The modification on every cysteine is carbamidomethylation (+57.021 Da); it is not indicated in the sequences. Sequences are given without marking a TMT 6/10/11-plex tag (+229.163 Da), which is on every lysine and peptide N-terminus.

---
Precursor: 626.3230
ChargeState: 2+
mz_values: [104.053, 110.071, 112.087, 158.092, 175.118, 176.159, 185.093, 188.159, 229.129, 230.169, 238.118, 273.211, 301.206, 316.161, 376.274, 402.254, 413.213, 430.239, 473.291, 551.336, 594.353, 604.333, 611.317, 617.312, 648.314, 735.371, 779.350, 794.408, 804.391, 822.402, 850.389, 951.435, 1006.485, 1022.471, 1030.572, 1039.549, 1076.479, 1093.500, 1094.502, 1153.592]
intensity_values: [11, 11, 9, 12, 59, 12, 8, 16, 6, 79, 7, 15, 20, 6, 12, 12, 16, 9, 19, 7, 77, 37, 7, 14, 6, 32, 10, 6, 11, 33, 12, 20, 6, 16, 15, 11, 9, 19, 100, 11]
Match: ATAMMSPSAR [99%]
Mods: only the fixed ones
Formula: C48[13C]4H91N14[15N]O16S2
Species: Nematostella vectensis
Observed mass: 1250.631 Da
Order taken from the database: P7-S8
Fragment assignments: Imm-M = 104.053 | Imm-R-NH3 = 112.087 | y1-NH3 = 158.092 | y1 = 175.118 | int. SP = 185.093 | y2-NH3 = 229.129 | whole tag = 230.169 | a1 = 273.211 | b1 = 301.206 | y3-NH3 = 316.161 | b2 = 402.254 | y4-NH3 = 413.213 | y4 = 430.239 | b3 = 473.291 | b4 = 604.333 | p-H2O++ = 617.312 | y6 = 648.314 | b5 = 735.371 | y7 = 779.350 | a6 = 794.408 | b6-H2O = 804.391 | b6 = 822.402 | y8 = 850.389 | y9 = 951.435 | b8 = 1006.485

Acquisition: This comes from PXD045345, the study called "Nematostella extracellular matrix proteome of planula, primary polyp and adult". Species sampled: Nematostella vectensis. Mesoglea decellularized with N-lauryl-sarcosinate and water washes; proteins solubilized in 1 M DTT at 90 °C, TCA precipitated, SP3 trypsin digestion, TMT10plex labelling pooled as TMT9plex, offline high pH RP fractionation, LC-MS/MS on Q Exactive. Sample details: material: decellularized mesoglea (extracellular matrix). Enzyme: trypsin. Which instrument? Q Exactive.